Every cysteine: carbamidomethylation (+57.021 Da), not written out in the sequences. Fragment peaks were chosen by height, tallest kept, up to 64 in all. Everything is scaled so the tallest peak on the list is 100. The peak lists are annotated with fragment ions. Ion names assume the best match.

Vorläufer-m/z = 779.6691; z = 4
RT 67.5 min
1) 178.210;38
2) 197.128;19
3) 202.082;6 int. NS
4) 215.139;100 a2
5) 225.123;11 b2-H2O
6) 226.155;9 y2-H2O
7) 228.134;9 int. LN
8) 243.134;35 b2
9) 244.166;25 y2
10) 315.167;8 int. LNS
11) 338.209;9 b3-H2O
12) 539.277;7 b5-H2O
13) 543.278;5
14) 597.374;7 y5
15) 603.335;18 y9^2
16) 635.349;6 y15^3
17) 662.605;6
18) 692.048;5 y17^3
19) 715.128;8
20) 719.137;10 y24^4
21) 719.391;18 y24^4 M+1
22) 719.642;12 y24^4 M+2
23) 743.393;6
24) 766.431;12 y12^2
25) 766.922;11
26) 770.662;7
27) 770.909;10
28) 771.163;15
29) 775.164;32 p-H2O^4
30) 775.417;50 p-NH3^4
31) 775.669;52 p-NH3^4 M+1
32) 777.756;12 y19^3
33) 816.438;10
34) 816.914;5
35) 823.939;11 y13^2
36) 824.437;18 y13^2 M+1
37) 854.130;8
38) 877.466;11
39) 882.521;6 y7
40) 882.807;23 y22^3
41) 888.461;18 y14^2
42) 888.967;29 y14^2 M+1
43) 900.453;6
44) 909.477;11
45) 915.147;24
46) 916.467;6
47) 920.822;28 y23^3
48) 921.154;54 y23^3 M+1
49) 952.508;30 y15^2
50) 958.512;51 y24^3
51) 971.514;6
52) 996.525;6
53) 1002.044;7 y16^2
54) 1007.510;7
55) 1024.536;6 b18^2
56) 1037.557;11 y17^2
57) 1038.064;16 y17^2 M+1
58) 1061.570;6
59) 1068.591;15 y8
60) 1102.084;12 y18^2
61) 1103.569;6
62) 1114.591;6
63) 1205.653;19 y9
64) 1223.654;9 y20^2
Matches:
  EILNSLDKEAVKEDNLVHWERPQKPK 0.99
Mods: none
Molecular formula: C138H223N39O43
Theoretical neutral mass: 3114.6462 Da
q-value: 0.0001
Organism: Macaca mulatta
Measured neutral mass: 3114.647 Da
Order not fixed by the main ion series: E1-I2, S5-L6, N15-V17, E20-R21, P22-K24, P25-K26

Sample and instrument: Source organism: Macaca mulatta. Conditions of this sample: material: depleted plasma; health: cortical injury of primary motor cortex; time: 14 days after injury (before second infusion). The protease here was trypsin. MS/MS on Orbitrap Fusion Lumos, fragmentation by HCD.